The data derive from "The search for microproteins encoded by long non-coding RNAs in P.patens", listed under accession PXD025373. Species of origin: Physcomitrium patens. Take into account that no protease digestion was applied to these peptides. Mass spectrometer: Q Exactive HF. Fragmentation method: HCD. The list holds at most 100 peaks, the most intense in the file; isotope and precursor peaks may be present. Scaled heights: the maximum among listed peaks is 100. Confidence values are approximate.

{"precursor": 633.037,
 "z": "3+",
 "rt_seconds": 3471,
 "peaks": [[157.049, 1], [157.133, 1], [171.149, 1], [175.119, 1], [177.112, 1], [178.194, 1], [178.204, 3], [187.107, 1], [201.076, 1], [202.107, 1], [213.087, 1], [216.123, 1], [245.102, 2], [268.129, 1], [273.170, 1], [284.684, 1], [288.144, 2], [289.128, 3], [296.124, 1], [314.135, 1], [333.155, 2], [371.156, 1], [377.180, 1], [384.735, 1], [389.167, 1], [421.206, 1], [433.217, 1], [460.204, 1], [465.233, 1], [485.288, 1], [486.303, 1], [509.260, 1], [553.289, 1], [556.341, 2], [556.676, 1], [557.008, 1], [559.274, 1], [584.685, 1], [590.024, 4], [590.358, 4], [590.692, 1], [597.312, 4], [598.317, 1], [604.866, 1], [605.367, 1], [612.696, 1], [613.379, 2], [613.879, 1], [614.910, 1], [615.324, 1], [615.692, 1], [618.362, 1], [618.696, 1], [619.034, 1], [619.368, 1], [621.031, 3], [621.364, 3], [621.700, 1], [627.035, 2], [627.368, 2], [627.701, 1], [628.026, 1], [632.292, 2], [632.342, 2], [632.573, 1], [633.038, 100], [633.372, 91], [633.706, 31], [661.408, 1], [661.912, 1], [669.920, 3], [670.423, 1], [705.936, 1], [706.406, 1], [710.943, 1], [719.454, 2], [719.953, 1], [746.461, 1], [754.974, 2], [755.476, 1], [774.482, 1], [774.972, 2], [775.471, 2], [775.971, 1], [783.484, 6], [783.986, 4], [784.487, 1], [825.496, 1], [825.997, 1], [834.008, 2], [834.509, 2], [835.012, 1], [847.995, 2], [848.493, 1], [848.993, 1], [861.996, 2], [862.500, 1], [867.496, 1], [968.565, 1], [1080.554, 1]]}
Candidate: (ac)-STTGAVLGVIRASRPTLR
Estimated probability: 90%
Elemental formula: C81H145N27O25
Calculated mass: 1896.0905 Da
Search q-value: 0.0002
Interpreted peaks: p+++ at 633.038; p+++ isotope at 633.372; p+++ 2nd isotope at 633.706; y15++ at 783.484; y15++ isotope at 783.986; y17+++ at 590.024; y17+++ isotope at 590.358; y12++ at 669.920; y16++ at 834.008; y15-NH3++ at 774.972; y16++ isotope at 834.509; y14++ at 754.974; p-H2O+++ at 627.035; y16+++ at 556.341; p-H2O+++ isotope at 627.368; y11++ at 613.379; y13++ at 719.454; y15-NH3++ isotope at 775.471; b17++ at 861.996; y13++ isotope at 719.953; b2-H2O+ at 213.087; y16-NH3++ at 825.496; b3-H2O+ at 314.135; y16+++ isotope at 556.676; y17+++ 2nd isotope at 590.692; b5+ at 460.204; b4-H2O+ at 371.156; y12++ isotope at 670.423; y14-NH3++ at 746.461; y12-NH3++ at 661.408; y13-NH3++ at 710.943; p-H2O+++ 2nd isotope at 627.701; y11-NH3++ at 604.866; b17++ isotope at 862.500; b4+ at 389.167; y15++ 2nd isotope at 784.487; y1+ at 175.119; y16++ 2nd isotope at 835.012; y12-NH3++ isotope at 661.912; y11++ isotope at 613.879; y11-NH3++ isotope at 605.367; y16+++ 2nd isotope at 557.008; y16-NH3++ isotope at 825.997; y4+ at 486.303; b14++ at 706.406; y14++ isotope at 755.476; b6+ at 559.274; y15-NH3++ 2nd isotope at 775.971; y15-H2O++ at 774.482